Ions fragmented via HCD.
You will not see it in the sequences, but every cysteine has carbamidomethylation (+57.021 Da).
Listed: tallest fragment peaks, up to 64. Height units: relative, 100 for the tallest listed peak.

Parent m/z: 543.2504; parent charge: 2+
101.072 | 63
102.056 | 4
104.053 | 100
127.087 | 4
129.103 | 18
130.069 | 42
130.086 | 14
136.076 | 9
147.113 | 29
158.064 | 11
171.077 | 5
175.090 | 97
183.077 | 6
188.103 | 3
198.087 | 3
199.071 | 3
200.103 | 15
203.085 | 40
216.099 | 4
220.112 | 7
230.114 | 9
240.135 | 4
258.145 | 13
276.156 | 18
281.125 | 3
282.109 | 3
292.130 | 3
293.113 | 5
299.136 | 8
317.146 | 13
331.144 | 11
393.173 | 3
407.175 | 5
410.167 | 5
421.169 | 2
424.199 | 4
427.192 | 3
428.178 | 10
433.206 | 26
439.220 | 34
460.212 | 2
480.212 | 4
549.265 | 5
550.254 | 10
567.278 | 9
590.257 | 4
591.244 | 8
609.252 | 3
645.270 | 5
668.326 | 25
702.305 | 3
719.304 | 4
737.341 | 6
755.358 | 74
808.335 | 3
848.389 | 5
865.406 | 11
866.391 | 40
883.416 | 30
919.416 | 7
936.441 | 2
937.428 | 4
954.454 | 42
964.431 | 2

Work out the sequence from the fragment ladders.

Charge 2+ and m/z 543.2504 put the neutral mass of the precursor at 1084.486 Da.

Start at 19.018 (water plus a proton) and follow the y series from the C-terminus:
y1 147.113: +128.095 = K
y2 276.156: +129.043 = E
y3 439.220: +163.064 = Y
y4 567.278: +128.058 = Q
y5 668.326: +101.048 = T
y6 755.358: +87.032 = S
y7 883.416: +128.058 = Q
y8 954.454: +71.038 = A
MH+ exceeds the last y ion by 131.04, corresponding to M

From the N-terminus, the b series, with one proton (1.007) as its origin:
b2 203.085: +202.078 = possibly A + M, or D + S, or T + T (order not shown)
b3 331.144: +128.059 = Q

The peptide that matches is MAQSTQYEK, with a calculated mass of 1084.486 Da.

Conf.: 99%
What each peak is: y1 = 147.113; y2 = 276.156; y3 = 439.220; y4 = 567.278; y5 = 668.326; y6 = 755.358; y7 = 883.416; y8 = 954.454; b2 = 203.085; b3 = 331.144; y1-H2O = 129.103; y1-NH3 = 130.086; y2-H2O = 258.145; y4-H2O = 549.265; y4-NH3 = 550.254; y6-H2O = 737.341; y7-H2O = 865.406; y7-NH3 = 866.391; y7-H2O++ = 433.206; y8-H2O = 936.441; y8-NH3 = 937.428; a2 = 175.090; internal-QS-CO = 188.103; internal-QS-H2O = 198.087; internal-AQ = 200.103; internal-QS = 216.099; internal-TQ = 230.114; internal-QY = 292.130; internal-YE = 293.113; internal-QST-H2O = 299.136; internal-QST = 317.146; internal-QYE = 421.169; internal-STQY = 480.212; immonium Q = 101.072; immonium E = 102.056; immonium M = 104.053; immonium Y = 136.076